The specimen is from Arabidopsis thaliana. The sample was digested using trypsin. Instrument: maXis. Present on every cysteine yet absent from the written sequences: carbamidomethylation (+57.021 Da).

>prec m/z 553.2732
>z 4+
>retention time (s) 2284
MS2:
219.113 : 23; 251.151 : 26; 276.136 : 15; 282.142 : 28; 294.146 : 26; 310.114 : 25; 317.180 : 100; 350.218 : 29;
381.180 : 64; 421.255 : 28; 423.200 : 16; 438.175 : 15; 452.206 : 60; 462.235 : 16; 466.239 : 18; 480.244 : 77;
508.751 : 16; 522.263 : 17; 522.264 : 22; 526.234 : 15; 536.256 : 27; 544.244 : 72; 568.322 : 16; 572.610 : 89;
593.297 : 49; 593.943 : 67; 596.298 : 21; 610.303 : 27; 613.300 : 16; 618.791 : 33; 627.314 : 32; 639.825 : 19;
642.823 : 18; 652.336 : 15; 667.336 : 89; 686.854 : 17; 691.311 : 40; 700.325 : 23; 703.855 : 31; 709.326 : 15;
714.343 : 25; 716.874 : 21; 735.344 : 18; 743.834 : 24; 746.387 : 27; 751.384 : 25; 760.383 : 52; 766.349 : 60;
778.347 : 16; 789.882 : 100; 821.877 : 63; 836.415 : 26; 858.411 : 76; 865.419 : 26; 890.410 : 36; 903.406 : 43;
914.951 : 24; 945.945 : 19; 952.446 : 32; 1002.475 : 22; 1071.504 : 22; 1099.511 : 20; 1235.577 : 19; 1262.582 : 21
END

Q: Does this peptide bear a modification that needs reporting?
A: Yep: oxidation on M18.

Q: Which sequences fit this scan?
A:
1) FAVIHGDQPRPDVSFYSM[Oxidation]K	99%

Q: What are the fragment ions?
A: 294.146 is y2 | 381.180 is y3 | 544.244 is y4 | 691.311 is y5 | 778.347 is y6 | 821.877 is y14 2+ | 890.410 is y15 2+ | 593.943 is y15 3+ | 219.113 is b2 | 568.322 is b5 | 667.336 is b12 2+ | 716.874 is b13 2+ | 760.383 is b14 2+ | 276.136 is y2-H2O | 317.180 is y3-CH4SO | 480.244 is y4-CH4SO | 526.234 is y4-H2O | 627.314 is y5-CH4SO | 714.343 is y6-CH4SO | 789.882 is y14-CH4SO 2+ | 858.411 is y15-CH4SO 2+ | 751.384 is b14-H2O 2+ | 310.114 is internal HGD | 350.218 is internal VIH | 421.255 is internal AVIH | 423.200 is internal IHGD | 438.175 is internal HGDQ | 466.239 is internal PRPD